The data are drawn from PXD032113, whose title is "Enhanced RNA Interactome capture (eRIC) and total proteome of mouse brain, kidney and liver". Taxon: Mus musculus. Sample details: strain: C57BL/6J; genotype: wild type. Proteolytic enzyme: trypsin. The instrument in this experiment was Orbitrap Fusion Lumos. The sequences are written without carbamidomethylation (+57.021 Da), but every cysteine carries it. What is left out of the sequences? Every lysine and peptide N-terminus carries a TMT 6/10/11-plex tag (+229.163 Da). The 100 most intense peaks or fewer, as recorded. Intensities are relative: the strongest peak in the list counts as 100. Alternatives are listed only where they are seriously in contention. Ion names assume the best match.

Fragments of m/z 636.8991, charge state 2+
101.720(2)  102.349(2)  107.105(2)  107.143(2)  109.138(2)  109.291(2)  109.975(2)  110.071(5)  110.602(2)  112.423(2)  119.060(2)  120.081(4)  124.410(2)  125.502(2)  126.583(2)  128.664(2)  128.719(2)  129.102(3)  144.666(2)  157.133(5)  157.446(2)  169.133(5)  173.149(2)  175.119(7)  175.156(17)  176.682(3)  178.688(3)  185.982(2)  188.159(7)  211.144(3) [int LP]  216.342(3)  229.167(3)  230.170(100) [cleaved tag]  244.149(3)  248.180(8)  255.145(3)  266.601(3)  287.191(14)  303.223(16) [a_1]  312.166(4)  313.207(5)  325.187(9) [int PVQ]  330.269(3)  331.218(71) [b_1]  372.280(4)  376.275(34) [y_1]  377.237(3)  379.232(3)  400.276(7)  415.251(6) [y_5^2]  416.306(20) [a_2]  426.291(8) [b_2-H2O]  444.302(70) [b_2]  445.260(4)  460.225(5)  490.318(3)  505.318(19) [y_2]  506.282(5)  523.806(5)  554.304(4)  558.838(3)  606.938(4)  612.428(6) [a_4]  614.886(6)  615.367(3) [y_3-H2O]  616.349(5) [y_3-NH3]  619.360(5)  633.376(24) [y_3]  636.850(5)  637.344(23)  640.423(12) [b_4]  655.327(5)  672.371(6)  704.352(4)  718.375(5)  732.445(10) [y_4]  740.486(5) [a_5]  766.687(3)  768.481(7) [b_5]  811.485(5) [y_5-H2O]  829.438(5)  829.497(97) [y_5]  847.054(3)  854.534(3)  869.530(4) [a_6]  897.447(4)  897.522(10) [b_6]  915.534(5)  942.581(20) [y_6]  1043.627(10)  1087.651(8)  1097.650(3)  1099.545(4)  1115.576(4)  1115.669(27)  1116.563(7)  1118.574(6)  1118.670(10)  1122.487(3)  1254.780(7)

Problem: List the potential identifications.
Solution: TLPVQEK - very strong